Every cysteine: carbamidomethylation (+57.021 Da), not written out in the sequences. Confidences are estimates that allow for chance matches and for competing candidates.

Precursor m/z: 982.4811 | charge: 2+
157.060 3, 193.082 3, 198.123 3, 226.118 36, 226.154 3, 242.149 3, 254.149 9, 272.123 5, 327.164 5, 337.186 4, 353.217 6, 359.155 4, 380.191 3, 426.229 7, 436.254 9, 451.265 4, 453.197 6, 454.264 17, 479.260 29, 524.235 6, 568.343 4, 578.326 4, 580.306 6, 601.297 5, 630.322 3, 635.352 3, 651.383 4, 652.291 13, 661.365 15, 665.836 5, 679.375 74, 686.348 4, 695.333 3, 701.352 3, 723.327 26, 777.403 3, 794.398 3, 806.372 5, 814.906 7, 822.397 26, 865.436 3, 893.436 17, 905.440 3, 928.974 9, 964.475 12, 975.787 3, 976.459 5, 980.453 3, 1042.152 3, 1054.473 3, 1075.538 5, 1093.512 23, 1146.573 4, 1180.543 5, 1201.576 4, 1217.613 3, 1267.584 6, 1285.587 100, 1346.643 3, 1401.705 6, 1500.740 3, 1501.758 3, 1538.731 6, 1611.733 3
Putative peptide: VTPQPGVPPEEAGAAVAAESS (prob. 90%)
Chemical formula: C84H134N22O32 | Monoisotopic mass: 1962.9535 Da | Mass error: -3.0 ppm | Intensity explained: 48% | Peptide ends: one end was not made by the enzyme
Labelled peaks:
193.082: y2
242.149: int. AAV
254.149: int. PGV
272.123: int. AAE
327.164: int. TPQ
359.155: int. AAES
380.191: int. PQPG
426.229: b4
453.197: int. PPEE
479.260: int. PQPGV
524.235: int. PPEEA
580.306: b6
651.383: a7
661.365: b7-H2O
679.375: b7
1267.584: y14-H2O
1285.587: y14
1401.705: b15
1538.731: y17

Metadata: Sample organism: Nicotiana benthamiana. Experimental condition: material: leaf; treatment: vehicle (DMSO). Proteolysis: trypsin. The spectra come from Q Exactive, and fragmentation was by HCD.